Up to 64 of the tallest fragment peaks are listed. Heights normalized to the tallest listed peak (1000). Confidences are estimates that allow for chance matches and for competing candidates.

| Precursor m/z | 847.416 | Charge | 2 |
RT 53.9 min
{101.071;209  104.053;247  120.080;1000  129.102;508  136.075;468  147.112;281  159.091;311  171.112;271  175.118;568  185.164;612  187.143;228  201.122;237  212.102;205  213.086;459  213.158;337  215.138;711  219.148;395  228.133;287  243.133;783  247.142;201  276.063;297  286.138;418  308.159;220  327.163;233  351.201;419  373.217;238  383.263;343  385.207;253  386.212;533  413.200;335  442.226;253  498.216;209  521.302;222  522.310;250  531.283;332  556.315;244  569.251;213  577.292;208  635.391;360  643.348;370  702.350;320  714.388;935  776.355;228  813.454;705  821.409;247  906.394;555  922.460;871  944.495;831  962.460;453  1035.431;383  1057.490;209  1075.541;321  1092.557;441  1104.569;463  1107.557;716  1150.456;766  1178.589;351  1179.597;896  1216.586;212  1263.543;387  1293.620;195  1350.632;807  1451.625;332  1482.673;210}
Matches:
  ETIGDAYMVASGLPNR 99%
PTMs: none
Formula: C72H116N20O25S
Calculated monoisotopic mass: 1692.8141 Da
Explained intensity: 32%
From protein: Guanylate cyclase (LOC116296150, A0A6P8HXB2)
Neutral mass: 1692.817 Da
Peptide ends: one end was not made by the enzyme
Order not shown by the fragments: E1-I3, G12-L13, P14-N15
Assignments: Imm-M = 104.053; Imm-Y = 136.075; y1 = 175.118; b2-H2O = 213.086; internal-IGD = 286.138; y3 = 386.212; b5-H2O = 498.216; y5 = 556.315; b6-H2O = 569.251; y6 = 643.348; y7 = 714.388; y8 = 813.454; y9 = 944.495; y10 = 1107.557; y11 = 1178.589; y12 = 1293.620; y13 = 1350.632

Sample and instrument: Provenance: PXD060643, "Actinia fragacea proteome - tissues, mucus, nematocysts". Sample species: Actinia fragacea. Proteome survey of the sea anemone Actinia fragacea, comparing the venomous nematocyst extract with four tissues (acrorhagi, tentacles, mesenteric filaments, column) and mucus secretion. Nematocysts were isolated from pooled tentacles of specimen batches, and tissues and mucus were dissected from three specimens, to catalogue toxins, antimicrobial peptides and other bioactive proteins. The digesting enzyme was trypsin. The measurements were made on Q Exactive HF.